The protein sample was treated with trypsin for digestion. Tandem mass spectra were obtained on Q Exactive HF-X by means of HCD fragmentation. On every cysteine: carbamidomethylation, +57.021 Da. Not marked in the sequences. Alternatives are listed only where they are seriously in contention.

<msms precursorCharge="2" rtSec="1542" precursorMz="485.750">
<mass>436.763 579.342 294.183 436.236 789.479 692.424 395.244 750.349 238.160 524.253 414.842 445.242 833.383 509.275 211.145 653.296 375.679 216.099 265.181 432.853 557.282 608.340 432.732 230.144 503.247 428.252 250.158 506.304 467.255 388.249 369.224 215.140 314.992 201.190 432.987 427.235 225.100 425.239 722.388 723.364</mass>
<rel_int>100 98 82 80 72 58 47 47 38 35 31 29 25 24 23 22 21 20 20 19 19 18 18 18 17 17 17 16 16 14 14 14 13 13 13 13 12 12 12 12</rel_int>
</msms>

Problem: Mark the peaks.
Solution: 211.145 (int(PL)) | 216.099 (int(SQ)) | 265.181 (y2) | 294.183 (b3-H3PO4) | 395.244 (y7^2) | 428.252 (int(LSQV)) | 436.763 (prec-H3PO4^2) | 509.275 (b5-H3PO4) | 579.342 (y5) | 608.340 (b6-H3PO4) | 692.424 (y6) | 722.388 (b7-H3PO4) | 789.479 (y7)

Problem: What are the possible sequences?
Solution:
  T(+79.97)PLSQVNK(+4.03) (confidence 99%)

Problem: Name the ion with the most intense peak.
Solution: The peak at m/z 436.763 is prec-H3PO4^2: the whole peptide after loss of phosphoric acid.

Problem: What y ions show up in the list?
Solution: y2, y5, y6 and y7.

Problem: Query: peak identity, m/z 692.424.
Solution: m/z 692.424 is y6: the last 6 residues (LSQVNK), charge 1+.